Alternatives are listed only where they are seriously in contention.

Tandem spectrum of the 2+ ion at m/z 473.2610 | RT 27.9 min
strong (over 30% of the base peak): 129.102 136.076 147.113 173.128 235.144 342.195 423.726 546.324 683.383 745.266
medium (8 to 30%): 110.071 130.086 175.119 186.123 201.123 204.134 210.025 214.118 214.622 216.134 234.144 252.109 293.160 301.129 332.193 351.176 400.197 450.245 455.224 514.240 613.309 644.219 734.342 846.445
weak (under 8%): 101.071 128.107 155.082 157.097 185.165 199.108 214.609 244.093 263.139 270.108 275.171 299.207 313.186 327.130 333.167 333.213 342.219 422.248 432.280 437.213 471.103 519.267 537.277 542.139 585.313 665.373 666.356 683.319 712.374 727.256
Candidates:
1. VYHNVVSK (0.99)
Mods: none
Calculated monoisotopic mass: 944.5080 Da
Mass error: -0.5 ppm
Matched intensity: 61%
Backbone bonds with an ion: 7 of 7
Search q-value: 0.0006
Observed mass: 944.507 Da
Labelled peaks:
110.07: imm. H
129.10: y1-H2O
130.09: y1-NH3
136.08: imm. Y
147.11: y1
186.12: NV-CO internal
214.12: NV internal
216.13: y2-H2O
234.14: y2
235.14: a2
252.11: HN internal
263.14: b2
301.13: YH internal
313.19: NVV internal
333.21: y3
342.20: y6(2+)
351.18: HNV internal
400.20: b3
423.73: y7(2+)
432.28: y4
450.25: HNVV internal
514.24: b4
546.32: y5
585.31: a5
613.31: b5
665.37: y6-H2O
666.36: y6-NH3
683.38: y6
712.37: b6
846.45: y7

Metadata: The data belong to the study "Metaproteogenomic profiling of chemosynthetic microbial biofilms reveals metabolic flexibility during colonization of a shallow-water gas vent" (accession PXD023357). Recorded for this sample: organism: microbial mat metagenome (Epsilon- and Gammaproteobacteria); material: filamentous microbial biofilm; setting: shallow-water marine gas vent, about 3 m depth; extract: total protein, Laemmli buffer and urea, in-gel trypsin digest; method: label-free nanoLC-MS/MS, C18, Q Exactive HF, data-dependent acquisition. enzyme=trypsin.